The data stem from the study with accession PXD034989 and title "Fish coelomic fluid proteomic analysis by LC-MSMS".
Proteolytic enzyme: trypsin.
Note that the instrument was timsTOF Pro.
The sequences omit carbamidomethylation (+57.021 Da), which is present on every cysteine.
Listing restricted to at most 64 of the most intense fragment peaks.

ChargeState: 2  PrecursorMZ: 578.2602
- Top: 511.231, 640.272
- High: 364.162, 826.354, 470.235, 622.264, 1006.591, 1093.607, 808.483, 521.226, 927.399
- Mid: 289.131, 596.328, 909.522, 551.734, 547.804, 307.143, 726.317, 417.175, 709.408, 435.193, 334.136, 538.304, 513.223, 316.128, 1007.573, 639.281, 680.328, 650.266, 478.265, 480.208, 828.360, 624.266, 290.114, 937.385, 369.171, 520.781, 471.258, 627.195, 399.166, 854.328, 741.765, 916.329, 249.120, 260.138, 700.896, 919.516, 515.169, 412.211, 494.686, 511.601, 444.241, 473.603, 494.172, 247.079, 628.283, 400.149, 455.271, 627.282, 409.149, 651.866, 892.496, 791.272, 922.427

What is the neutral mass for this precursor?
Subtract 1.00728 from the m/z and multiply the result by 2: 1154.506 Da.

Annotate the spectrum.
y2-H2O 289.131 | y2-NH3 290.114 | y2 307.143 | int. EFG-H2O 316.128 | int. EFG 334.136 | y3 364.162 | int. TWE-H2O 399.166 | int. TWE 417.175 | int. EFGC 494.172 | y4 511.231 | y5-H2O 622.264 | b5-H2O 627.282 | y5 640.272 | y6 826.354 | y7 927.399

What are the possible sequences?
* DLTWEFGCK, almost certain, 99%

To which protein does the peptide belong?
Dermatopontin (LOC113047965, A0A6P6JZ22, Carassius auratus), residues 51 to 59; it is shared, with other genes numbering 1.

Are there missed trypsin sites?
No.

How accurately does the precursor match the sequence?
Against the calculated m/z of 578.2606, the error is -0.7 ppm.